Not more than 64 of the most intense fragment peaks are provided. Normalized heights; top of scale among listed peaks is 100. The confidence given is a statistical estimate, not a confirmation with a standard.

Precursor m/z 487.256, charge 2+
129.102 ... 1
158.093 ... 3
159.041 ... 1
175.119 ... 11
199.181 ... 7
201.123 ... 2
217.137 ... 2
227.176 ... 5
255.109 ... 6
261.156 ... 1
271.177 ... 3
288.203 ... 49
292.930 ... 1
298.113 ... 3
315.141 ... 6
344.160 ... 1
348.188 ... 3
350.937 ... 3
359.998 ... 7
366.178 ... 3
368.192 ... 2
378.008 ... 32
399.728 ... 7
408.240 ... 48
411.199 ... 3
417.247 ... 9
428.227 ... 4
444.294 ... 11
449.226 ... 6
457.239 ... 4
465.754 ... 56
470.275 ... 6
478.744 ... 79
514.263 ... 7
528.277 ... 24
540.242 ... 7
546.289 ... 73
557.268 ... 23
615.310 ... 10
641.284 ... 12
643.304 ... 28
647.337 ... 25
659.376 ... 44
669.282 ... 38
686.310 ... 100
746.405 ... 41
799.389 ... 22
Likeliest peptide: [+43.0058]-DRIEEIR
Posterior probability: 90%
Elemental formula: C39H68N14O15
Theoretical neutral mass: 972.4989 Da
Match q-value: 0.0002
Residues whose order the peaks leave open: none
Peak annotations:
129.102 ... 1 "?"
158.093 ... 3 "y1-NH3"
159.041 ... 1 "b1"
175.119 ... 11 "y1"
199.181 ... 7 "?"
201.123 ... 2 "?"
217.137 ... 2 "?"
227.176 ... 5 "?"
255.109 ... 6 "?"
261.156 ... 1 "?"
271.177 ... 3 "y2-NH3"
288.203 ... 49 "y2"
292.930 ... 1 "?"
298.113 ... 3 "b2-NH3"
315.141 ... 6 "b2"
344.160 ... 1 "?"
348.188 ... 3 "?"
350.937 ... 3 "?"
359.998 ... 7 "?"
366.178 ... 3 "?"
368.192 ... 2 "?"
378.008 ... 32 "?"
399.728 ... 7 "y6-NH3 2+"
408.240 ... 48 "y6 2+"
411.199 ... 3 "b3-NH3"
417.247 ... 9 "y3"
428.227 ... 4 "b3"
444.294 ... 11 "?"
449.226 ... 6 "?"
457.239 ... 4 "?"
465.754 ... 56 "?"
470.275 ... 6 "?"
478.744 ... 79 "parent-NH3 2+"
514.263 ... 7 "?"
528.277 ... 24 "y4-H2O"
540.242 ... 7 "b4-NH3"
546.289 ... 73 "y4"
557.268 ... 23 "b4"
615.310 ... 10 "?"
641.284 ... 12 "?"
643.304 ... 28 "?"
647.337 ... 25 "?"
659.376 ... 44 "y5"
669.282 ... 38 "b5-NH3"
686.310 ... 100 "b5"
746.405 ... 41 "?"
799.389 ... 22 "b6"

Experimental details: The sample analysed here came from Homo sapiens. Sample conditions: clinical group: ovarian cancer metastasis; extract: ECM enrichment, urea solubilization, trypsin digest. Digestion was done with trypsin. Measured on Q Exactive.